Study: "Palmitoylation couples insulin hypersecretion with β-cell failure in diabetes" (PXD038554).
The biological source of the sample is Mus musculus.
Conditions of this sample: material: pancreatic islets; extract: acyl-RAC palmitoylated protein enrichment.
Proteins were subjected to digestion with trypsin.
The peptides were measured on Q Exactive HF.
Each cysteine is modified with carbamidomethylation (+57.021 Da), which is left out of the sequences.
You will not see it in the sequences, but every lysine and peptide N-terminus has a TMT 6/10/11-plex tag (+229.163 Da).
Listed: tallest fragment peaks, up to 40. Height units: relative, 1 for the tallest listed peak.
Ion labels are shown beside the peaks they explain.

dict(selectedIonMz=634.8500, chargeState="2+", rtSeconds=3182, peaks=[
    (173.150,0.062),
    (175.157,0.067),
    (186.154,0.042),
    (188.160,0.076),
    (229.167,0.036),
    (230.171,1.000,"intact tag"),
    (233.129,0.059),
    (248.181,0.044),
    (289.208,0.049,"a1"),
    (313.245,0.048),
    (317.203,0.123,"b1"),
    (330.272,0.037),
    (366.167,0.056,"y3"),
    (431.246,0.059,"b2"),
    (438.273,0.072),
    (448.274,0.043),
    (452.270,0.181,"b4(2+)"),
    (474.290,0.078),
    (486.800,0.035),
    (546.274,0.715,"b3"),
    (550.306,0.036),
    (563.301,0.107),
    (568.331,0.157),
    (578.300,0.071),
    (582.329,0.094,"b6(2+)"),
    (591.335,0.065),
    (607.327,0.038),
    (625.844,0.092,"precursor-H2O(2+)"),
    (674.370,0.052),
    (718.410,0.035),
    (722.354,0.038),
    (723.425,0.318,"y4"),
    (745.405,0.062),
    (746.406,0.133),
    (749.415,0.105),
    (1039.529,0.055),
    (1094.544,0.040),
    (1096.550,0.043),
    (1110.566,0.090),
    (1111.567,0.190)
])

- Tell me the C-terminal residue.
  S, that is, serine.

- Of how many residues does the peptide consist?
  7 residues in total.

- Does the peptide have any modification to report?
  Nope.

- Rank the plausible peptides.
  SNDKPYS [95%]

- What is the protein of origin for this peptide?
  Claudin-4 (Cldn4, O35054), residues 189 to 195.

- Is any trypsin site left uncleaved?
  There are none.